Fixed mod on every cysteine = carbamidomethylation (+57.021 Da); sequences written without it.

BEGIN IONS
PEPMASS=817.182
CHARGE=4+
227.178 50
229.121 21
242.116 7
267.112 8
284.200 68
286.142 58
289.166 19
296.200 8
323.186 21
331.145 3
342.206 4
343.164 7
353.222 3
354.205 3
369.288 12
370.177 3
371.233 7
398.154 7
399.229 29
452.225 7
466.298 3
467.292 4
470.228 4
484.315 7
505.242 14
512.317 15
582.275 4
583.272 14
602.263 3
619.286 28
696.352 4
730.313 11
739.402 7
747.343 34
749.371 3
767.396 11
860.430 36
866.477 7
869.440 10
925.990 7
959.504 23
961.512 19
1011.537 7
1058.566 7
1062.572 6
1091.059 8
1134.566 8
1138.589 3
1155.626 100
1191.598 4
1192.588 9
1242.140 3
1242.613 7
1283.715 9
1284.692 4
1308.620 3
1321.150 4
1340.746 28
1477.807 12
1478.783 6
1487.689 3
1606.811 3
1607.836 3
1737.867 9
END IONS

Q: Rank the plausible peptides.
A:
- IIGIDLGTTNSCVAIMEHGKPVVIQNSEGGR	very strong, 99%

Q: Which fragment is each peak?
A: 227.178 (b2), 229.121 (internal ID), 267.112 (internal EH), 284.200 (b3), 286.142 (internal GID), 289.166 (y3), 296.200 (internal PVV), 323.186 (internal HGK), 331.145 (internal CVA), 342.206 (internal IDL), 398.154 (internal MEH), 399.229 (internal IGID), 452.225 (internal EHGK), 484.315 (a5), 505.242 (y5), 512.317 (b5), 602.263 (y6-17), 619.286 (y6), 730.313 (y7-17), 739.402 (y14^2), 747.343 (y7), 860.430 (y8), 869.440 (y16^2), 925.990 (y17^2), 959.504 (y9), 961.512 (y18^2), 1058.566 (y10), 1091.059 (y20^2), 1134.566 (y21^2), 1138.589 (y11-17), 1155.626 (y11), 1191.598 (y22^2), 1242.140 (y23^2), 1283.715 (y12), 1321.150 (y25^2), 1340.746 (y13), 1477.807 (y14), 1606.811 (y15), 1607.836 (y15+i), 1737.867 (y16)

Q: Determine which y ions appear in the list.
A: y3, y5, y6, y7, y8, y9, y10, y11, y12, y13, y14, y15, y16, y17, y18, y20, y21, y22, y23 and y25.

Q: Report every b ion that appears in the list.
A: b2, b3 and b5.

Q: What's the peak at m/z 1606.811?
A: Ion: y15. m/z: 1606.811. Corresponds to the last 15 residues (EHGKPVVIQNSEGGR), charge 1+.